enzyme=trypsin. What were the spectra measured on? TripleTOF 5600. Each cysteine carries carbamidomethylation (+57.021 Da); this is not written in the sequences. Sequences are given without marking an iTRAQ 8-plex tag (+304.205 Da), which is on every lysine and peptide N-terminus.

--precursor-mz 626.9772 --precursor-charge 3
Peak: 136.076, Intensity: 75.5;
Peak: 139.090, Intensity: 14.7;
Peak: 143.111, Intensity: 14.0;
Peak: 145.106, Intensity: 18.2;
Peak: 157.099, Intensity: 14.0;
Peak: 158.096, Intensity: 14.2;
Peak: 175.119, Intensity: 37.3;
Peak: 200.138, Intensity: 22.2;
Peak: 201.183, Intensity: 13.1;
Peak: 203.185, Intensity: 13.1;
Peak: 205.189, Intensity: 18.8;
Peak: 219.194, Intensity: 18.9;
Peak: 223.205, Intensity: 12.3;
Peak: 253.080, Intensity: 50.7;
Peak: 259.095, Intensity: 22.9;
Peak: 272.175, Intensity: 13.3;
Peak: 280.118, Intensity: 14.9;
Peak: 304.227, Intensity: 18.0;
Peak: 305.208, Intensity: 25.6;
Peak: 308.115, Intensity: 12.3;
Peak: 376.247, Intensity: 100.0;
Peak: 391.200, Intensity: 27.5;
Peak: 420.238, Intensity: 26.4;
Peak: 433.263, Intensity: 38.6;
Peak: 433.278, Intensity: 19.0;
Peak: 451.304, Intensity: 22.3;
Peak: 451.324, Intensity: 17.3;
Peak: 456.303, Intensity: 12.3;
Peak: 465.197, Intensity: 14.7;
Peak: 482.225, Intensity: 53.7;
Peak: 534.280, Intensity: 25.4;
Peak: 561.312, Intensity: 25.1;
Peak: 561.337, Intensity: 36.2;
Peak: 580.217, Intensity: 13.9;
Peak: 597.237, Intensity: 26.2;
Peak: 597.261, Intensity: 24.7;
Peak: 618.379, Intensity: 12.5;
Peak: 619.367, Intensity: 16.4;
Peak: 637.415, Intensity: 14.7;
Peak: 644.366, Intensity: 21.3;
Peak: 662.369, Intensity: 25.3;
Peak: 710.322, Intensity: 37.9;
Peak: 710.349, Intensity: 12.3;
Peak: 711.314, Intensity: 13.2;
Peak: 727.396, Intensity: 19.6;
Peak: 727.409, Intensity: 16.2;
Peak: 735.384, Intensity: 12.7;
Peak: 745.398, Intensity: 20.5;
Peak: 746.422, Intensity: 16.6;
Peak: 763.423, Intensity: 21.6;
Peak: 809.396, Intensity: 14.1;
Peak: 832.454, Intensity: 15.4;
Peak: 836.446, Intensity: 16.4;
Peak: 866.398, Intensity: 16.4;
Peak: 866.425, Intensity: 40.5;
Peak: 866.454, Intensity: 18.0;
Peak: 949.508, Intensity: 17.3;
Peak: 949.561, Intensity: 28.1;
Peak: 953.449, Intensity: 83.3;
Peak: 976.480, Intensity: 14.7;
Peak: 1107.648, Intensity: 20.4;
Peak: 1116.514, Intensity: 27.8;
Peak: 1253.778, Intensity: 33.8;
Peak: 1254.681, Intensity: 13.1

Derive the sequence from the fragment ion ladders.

Neutral mass 1877.910 Da (precursor m/z 626.9772, 3+).

y ions, from the C-terminus, starting at water plus a proton (19.018):
y1 175.119: +156.101 = R
y3 482.225: +307.106 = a gap that may be C(+57.02) + F (this step gives no order)
y4 597.237: +115.012 = D
y5 710.322: +113.085 = L/I
y6 809.396: +99.074 = V
y7 866.425: +57.029 = G
y8 953.449: +87.024 = S
y9 1116.514: +163.065 = Y
From the final y ion to the full peptide (MH+): 762.40 = a stretch of undetermined residues

With a proton (1.007) as the starting point, the b ladder from the N-terminus reads:
b1 376.247: +375.240 = A with the terminal +304.21
b2 433.278: +57.031 = G
b3 561.337: +128.059 = Q
b4 662.369: +101.032 = T
b5 763.423: +101.054 = T

That gives AGQTTYSGVLD[gap 307.106]R; these steps do not settle the rest. L stands for leucine or isoleucine, which have the same mass.

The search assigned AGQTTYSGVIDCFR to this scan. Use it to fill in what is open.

307.106: C[Carbamidomethyl]F, 307.099 by calculation
Peptide mass: 1877.925 Da (calculated).

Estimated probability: 99%
Fragment ions:
- 175.119: y(1)
- 482.225: y(3)
- 597.237: y(4)
- 710.322: y(5)
- 809.396: y(6)
- 866.425: y(7)
- 953.449: y(8)
- 1116.514: y(9)
- 376.247: b(1)
- 433.278: b(2)
- 561.337: b(3)
- 662.369: b(4)
- 763.423: b(5)
- 465.197: y(3)-NH3
- 580.217: y(4)-NH3
- 644.366: b(4)-H2O
- 157.099: int GV
- 136.076: imm(Y)